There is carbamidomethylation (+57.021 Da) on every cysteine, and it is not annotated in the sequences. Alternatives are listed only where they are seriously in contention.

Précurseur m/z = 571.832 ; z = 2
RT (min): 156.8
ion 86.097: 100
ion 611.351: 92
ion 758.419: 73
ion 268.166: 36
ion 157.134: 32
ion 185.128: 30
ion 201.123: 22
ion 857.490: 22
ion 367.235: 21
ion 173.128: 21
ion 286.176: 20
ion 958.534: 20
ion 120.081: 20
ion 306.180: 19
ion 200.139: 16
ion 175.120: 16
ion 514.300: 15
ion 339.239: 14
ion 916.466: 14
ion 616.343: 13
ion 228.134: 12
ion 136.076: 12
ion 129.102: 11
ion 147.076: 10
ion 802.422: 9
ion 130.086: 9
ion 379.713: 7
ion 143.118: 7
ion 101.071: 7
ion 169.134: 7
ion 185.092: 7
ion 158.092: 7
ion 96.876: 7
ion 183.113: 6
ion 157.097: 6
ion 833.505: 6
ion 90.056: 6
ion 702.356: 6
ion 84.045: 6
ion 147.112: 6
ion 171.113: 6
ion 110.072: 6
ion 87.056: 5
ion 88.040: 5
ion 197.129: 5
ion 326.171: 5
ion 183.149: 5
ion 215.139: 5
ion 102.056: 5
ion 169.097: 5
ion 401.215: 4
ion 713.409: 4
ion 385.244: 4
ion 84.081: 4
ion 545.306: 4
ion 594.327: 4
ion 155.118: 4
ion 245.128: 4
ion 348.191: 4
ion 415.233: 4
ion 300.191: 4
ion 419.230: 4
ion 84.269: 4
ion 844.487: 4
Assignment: ALTVFPPIER
Estimated confidence: 0.99
Other possibilities: none in contention
Chemical formula: C54H87N13O14 | Calculated monoisotopic mass: 1141.6495 Da | Intensity explained: 70% | Backbone bonds with an ion: 6 of 9 | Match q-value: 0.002 | Measured neutral mass: 1141.649 Da
Peak annotations:
m/z 84.045: E-18 immonium
m/z 86.097: L/I immonium
m/z 102.056: E immonium
m/z 120.081: F immonium
m/z 157.134: a2
m/z 158.092: y1-17
m/z 173.128: TV-28 internal
m/z 175.120: y1
m/z 183.113: TV-18 internal
m/z 185.128: b2
m/z 197.129: LT-18 internal
m/z 201.123: TV internal
m/z 215.139: LT internal
m/z 245.128: FP internal
m/z 268.166: b3-18
m/z 286.176: b3
m/z 306.180: y5^2
m/z 348.191: TVF internal
m/z 367.235: b4-18
m/z 379.713: y6^2
m/z 385.244: b4
m/z 514.300: y4
m/z 594.327: y5-17
m/z 611.351: y5
m/z 758.419: y6
m/z 857.490: y7
m/z 958.534: y8
Another precursor seems to contribute: NLNWAELAGR, 2+, precursor 572.30. Ions: b2 228.134, y5 545.306, y6 616.343, y7 802.422, y8 916.466

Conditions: Conditions of this sample: organism: Synechococcus; treatment: cyanophage infection. The enzyme used for digestion was trypsin. Measured on Q Exactive (HCD).